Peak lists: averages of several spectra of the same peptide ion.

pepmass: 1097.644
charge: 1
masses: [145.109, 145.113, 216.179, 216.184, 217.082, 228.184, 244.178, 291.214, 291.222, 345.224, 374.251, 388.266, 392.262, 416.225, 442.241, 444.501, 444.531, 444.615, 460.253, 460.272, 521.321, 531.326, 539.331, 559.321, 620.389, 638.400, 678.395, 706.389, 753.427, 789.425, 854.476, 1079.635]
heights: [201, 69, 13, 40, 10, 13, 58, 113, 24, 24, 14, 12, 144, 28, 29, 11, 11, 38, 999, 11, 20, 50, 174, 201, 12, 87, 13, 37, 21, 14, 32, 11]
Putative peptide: [iTRAQ4plex]-VTDVFTK[iTRAQ4plex]
Est. probability: 0.99
Theoretical neutral mass: 1096.6372 Da
Matched intensity: 90%
Protein: Small ribosomal subunit protein eS1 (RPS3A, O97313)
Location: 20-26
Protein's organism: Plasmodium falciparum
Ion assignments:
tag ion 145.109
a1 216.184
int TD 217.082
b1 244.178
y1 291.214
b2 345.224
y2-H2O 374.251
y2 392.262
b3 460.253
y3-H2O 521.321
a4 531.326
y3 539.331
b4 559.321
y4-H2O 620.389
y4 638.400
a5 678.395
b5 706.389
y5 753.427
b6-H2O 789.425
y6 854.476
precursor-H2O 1079.635

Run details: The sample derives from Plasmodium falciparum. Which fragmentation method? HCD.